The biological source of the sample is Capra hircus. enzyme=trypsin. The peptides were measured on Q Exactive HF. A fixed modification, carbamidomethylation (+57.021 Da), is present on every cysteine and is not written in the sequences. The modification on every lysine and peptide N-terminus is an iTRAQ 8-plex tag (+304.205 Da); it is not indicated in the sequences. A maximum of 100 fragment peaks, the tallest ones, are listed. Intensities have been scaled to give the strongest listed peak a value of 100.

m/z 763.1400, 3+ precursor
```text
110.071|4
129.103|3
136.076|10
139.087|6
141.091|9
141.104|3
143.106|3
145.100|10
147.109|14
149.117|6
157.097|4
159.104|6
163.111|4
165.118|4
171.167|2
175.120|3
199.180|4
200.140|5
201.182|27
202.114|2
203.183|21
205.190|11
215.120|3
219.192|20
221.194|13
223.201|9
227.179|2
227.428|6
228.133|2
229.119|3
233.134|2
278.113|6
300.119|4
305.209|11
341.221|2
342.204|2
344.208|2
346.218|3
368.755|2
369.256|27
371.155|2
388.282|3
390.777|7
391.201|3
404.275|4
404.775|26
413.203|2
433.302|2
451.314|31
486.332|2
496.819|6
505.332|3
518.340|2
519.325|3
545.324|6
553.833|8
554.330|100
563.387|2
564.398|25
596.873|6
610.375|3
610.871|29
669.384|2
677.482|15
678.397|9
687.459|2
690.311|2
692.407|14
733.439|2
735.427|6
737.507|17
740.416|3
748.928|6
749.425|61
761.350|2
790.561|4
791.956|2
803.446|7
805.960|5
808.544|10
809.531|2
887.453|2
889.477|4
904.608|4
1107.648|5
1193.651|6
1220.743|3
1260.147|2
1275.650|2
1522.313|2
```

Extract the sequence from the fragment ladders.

From precursor m/z 763.1400 and charge 3+, the neutral mass comes to 2286.398 Da.

In the y series, reading runs from the C-terminus and begins at water plus a proton (19.018):
y1 451.314: +432.296 = K(+304.21)
y2 564.398: +113.084 = L/I
y3 677.482: +113.084 = L/I
y4 790.561: +113.079 = L/I
y5 904.608: +114.047 = N
How far from the last y ion to MH+? 1382.80 = a gap that this step does not resolve

With a proton (1.007) as the starting point, the b ladder from the N-terminus reads:
b1 737.507: +736.500 = K(+304.21) with the terminal +304.21
b2 808.544: +71.037 = A
b? 1107.648: +299.104 = a gap that this step does not resolve
b? 1220.743: +113.095 = L/I

Joining the ladders at b 1220.743 and y 904.608: 163.06 = Y

Combined: KA(299.104 Da)LYNLLLK. These steps give only the mass of each gap. Leu and Ile weigh the same, so both are written L.

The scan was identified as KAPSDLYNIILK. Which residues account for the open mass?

PSD weighs 299.112, for the gap of 299.104.
The peptide's calculated mass is 2286.408 Da.

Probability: 0.99
Peak labels:
y_1 451.314
y_2 564.398
y_3 677.482
y_4 790.561
y_5 904.608
b_1 737.507
b_1^2 369.256
b_2 808.544
b_2^2 404.775
b_4^2 496.819
b_5 1107.648
b_5^2 554.330
b_6 1220.743
b_6^2 610.871
b_7^2 692.407
b_8^2 749.425
b_9^2 805.960
y_1-18 433.302
b_5-18^2 545.324
b_8-18^2 740.416
NI internal 228.133
DL internal 229.119
YN internal 278.113
PSD internal 300.119
APSD internal 371.155
PSDL internal 413.203
immonium Y 136.076
whole tag 305.209